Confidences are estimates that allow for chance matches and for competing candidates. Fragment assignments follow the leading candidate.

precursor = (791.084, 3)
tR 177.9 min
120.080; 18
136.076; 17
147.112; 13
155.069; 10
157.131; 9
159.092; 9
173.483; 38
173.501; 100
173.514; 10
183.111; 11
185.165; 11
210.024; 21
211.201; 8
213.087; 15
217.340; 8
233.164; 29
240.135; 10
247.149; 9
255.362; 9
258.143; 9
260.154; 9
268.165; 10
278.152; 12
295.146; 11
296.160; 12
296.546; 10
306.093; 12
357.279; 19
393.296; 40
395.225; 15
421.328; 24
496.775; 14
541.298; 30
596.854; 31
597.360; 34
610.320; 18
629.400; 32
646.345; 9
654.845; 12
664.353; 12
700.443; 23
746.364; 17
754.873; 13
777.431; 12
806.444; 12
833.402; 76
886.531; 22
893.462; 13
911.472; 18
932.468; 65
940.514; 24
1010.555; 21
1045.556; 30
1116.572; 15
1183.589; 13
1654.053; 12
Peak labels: 147.112 (y1) | 278.152 (y2) | 746.364 (y6) | 833.402 (y7) | 932.468 (y8) | 1045.556 (y9) | 1116.572 (y10) | 296.160 (b3) | 395.225 (b4) | 911.472 (b9) | 1010.555 (b10) | 541.298 (b11++) | 806.444 (b8-H2O) | 893.462 (b9-H2O) | 496.775 (b10-H2O++) | 654.845 (b14-H2O++) | 268.165 (a3) | 240.135 (SVA-H2O internal) | 258.143 (SVA internal)
Possible peptides:
1) (-17.03)-QAIVDKVSSVASSALVSSLHMMK, probability 99%
Bond coverage: 12 of 22

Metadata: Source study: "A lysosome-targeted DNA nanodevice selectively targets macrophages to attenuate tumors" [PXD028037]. The sample material stems from Mus musculus. Protease used: trypsin. Instrument: Orbitrap Fusion Lumos (fragmentation by HCD).